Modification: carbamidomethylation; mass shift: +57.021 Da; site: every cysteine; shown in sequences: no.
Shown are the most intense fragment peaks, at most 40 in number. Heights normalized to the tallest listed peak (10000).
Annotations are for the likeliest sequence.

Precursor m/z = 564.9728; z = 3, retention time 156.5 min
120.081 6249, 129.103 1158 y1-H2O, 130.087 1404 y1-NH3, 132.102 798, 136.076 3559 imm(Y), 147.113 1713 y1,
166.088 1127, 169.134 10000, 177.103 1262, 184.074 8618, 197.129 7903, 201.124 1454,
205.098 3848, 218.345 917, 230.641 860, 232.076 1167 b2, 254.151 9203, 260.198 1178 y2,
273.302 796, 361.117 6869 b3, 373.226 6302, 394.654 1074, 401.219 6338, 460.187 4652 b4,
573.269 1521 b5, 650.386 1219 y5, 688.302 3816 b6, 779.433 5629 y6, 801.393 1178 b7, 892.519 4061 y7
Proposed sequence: CAEVLDILENYLLK - 0.99
Modifications: only the fixed ones | Calculated mass: 1691.8804 Da | Error: +9.5 ppm | Intensity explained: 37% | Cleavages seen: 10 of 13 | Source protein: 14-3-3 domain-containing protein (NEMVEDRAFT_v1g165473, A7S252) | Measured neutral mass: 1691.897 Da

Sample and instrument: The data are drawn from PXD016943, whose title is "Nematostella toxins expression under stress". In terms of species, the sample is from Nematostella vectensis. The sample: material: whole polyps (3 females pooled); strain: North Carolina population; treatment: control (20 °C, normal conditions). Cleavage enzyme: trypsin. Note that the data were acquired on Q Exactive with HCD fragmentation.